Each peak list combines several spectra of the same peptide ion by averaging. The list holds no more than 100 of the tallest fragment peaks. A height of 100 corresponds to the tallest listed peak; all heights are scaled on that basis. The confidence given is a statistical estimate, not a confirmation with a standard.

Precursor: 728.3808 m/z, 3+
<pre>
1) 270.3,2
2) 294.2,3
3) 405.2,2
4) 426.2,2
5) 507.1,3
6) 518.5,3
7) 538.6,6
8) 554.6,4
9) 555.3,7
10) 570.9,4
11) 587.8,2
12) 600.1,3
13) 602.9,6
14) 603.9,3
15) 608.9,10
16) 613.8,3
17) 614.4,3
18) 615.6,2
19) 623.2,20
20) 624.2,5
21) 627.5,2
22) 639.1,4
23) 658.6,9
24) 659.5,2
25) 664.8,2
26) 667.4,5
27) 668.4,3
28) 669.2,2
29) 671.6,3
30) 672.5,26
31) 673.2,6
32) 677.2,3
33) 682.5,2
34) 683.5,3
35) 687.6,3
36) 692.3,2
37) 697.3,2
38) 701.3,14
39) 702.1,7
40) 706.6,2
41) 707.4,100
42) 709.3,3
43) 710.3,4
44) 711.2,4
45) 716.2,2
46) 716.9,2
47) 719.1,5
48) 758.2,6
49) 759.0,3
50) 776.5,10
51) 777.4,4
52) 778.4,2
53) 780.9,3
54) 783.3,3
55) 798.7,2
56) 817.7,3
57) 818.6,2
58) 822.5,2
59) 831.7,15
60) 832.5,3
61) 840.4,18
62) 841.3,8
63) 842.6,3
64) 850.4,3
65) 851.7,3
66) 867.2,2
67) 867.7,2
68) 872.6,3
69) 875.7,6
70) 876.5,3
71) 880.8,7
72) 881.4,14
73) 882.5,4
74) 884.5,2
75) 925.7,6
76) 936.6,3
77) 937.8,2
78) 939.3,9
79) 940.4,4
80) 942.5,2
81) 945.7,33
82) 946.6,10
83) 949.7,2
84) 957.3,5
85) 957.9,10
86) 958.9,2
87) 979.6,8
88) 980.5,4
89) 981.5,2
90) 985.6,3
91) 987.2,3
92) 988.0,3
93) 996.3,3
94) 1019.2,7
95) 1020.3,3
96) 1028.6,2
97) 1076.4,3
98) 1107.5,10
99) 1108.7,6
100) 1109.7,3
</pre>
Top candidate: LRPGAELLEGAHVGNFVEM(+15.99)K
ID confidence: confident
Competing matches: -
Chemical formula: C96H155N27O29S; Calculated mass: 2182.1205 Da; Cleavages seen: 10 of 19; Order taken from the database: L1-R2, P3-L8, G10-A11, N15-F16, M19-K20
Fragment annotation:
- b18++, 945.7
- b13++, 672.5
- b12++, 623.2
- y7, 840.4
- b16++, 831.7
- b14++, 701.3
- b17++, 881.4
- b11, 1107.5
- y18++, 957.9
- y8, 939.3
- y12-H2O++ or y12-NH3++, 658.6
- b9, 979.6
- y7 13C, 841.3
- b11 13C, 1108.7
- y8 13C, 940.4
- b9 13C, 980.5
- y9, 1076.4
- b8, 850.4
- y2, 294.2
- y6, 783.3

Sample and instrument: The sample material stems from Escherichia coli. Frag. method: CID. MS2 resolution: low (0.5 m/z tolerance).